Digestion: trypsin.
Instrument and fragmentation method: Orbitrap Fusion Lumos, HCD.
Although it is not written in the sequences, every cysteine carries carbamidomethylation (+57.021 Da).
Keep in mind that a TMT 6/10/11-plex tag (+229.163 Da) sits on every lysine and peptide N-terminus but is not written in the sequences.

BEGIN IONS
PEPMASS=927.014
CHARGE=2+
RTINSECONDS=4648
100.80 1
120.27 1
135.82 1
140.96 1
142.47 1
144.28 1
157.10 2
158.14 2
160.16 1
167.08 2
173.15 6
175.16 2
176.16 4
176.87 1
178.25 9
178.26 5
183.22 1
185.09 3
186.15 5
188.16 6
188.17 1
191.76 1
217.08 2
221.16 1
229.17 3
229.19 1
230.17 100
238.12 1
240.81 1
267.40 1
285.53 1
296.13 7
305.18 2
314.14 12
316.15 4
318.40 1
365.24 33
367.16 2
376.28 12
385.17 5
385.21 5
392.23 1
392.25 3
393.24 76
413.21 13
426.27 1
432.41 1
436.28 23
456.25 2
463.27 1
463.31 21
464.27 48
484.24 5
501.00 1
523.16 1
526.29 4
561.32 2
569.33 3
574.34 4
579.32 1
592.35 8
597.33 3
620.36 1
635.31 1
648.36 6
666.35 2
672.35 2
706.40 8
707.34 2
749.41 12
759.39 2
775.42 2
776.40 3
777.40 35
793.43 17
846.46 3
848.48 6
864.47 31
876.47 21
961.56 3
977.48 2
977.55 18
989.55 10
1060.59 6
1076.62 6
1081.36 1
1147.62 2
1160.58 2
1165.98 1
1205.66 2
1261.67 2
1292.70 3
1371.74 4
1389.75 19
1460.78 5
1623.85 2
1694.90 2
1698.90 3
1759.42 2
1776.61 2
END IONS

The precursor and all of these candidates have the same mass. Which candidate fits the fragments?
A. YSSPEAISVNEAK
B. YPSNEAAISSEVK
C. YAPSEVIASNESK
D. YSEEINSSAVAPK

Candidate C: YAPSEVIASNESK.

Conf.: 99%
Fragment ions: 376.28 -> y1, 463.31 -> y2, 592.35 -> y3, 706.40 -> y4, 793.43 -> y5, 864.47 -> y6, 977.55 -> y7, 1076.62 -> y8, 1205.66 -> y9, 1292.70 -> y10, 1389.75 -> y11, 1460.78 -> y12, 393.24 -> b1, 464.27 -> b2, 561.32 -> b3, 648.36 -> b4, 777.40 -> b5, 876.47 -> b6, 989.55 -> b7, 1060.59 -> b8, 1147.62 -> b9, 1261.67 -> b10, 574.34 -> y3-H2O, 775.42 -> y5-H2O, 776.40 -> y5-NH3, 846.46 -> y6-H2O, 1371.74 -> y11-H2O, 759.39 -> b5-H2O, 365.24 -> a1, 436.28 -> a2, 620.36 -> a4, 749.41 -> a5, 848.48 -> a6, 961.56 -> a7, 157.10 -> int(PS-CO), 167.08 -> int(PS-H2O), 185.09 -> int(PS), 217.08 -> int(SE), 296.13 -> int(PSE-H2O), 314.14 -> int(PSE), 316.15 -> int(SEV), 385.17 -> int(APSE), 413.21 -> int(PSEV), 526.29 -> int(PSEVI), 597.33 -> int(PSEVIA), 230.17 -> tag ion